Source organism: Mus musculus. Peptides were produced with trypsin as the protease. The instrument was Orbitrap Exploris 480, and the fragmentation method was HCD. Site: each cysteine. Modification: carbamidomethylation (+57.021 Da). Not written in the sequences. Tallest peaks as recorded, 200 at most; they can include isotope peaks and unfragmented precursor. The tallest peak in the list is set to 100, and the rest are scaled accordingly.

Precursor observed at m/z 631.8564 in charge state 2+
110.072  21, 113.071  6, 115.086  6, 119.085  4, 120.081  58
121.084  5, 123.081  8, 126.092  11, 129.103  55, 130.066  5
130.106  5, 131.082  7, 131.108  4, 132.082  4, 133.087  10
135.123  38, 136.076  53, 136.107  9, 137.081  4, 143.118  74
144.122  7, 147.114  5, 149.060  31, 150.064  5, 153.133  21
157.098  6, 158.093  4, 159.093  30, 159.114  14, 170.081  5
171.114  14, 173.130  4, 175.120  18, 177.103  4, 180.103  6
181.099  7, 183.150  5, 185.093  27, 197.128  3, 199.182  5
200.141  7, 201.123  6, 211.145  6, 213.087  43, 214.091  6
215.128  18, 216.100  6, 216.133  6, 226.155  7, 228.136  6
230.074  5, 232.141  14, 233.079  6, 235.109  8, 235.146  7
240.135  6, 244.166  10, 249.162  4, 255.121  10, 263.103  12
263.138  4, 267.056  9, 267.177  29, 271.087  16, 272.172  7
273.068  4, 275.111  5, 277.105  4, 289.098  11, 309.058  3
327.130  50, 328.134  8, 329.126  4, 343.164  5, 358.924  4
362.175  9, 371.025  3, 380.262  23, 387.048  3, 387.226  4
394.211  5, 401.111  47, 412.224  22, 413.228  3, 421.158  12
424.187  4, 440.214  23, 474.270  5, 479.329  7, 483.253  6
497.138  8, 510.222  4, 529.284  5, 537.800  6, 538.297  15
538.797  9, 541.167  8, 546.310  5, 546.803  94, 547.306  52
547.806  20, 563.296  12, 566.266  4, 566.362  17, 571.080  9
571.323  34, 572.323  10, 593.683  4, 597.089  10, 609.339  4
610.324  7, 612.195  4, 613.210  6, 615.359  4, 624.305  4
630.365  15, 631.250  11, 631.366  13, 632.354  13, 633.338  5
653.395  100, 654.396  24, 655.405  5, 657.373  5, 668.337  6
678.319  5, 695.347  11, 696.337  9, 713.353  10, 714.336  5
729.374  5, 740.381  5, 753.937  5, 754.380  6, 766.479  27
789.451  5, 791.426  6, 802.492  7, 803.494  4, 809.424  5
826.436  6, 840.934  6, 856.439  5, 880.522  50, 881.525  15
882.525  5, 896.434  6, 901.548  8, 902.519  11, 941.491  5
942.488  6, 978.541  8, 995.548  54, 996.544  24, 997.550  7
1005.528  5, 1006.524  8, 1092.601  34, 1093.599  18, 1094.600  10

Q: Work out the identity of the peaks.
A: 153.133 y1, 267.177 y2, 380.262 y3, 479.329 y4, 566.362 y5, 653.395 y6, 766.479 y7, 880.522 y8, 995.548 y9, 1092.601 y10, 546.803 y10^2+, 171.114 b2, 610.324 b6, 135.123 y1-18, 136.107 y1-17, 537.800 y10-18^2+, 538.297 y10-17^2+, 978.541 b10-18, 143.118 a2, 327.130 int PDN, 343.164 int DNI, 387.226 int ISSV, 440.214 int LPDN, 144.122 a2 iso1, 328.134 int PDN iso1, 538.797 y10-17^2+ iso1, 547.306 y10^2+ iso1, 547.806 y10^2+ iso2, 654.396 y6 iso1, 655.405 y6 iso2, 881.525 y8 iso1, 882.525 y8 iso2, 996.544 y9 iso1, 997.550 y9 iso2, 1093.599 y10 iso1, 1094.600 y10 iso2

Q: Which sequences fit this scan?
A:
  GLPDNISSVLNK[Label:13C(6)] 0.99

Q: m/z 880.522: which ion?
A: What appears at m/z 880.522 is y8, namely the last 8 residues (NISSVLNK), charge 1+.

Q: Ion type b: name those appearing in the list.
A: b2 and b6.

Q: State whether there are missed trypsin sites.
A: It has none.

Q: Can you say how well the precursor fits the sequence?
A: With a calculated m/z of 631.8559, the error comes to +0.7 ppm.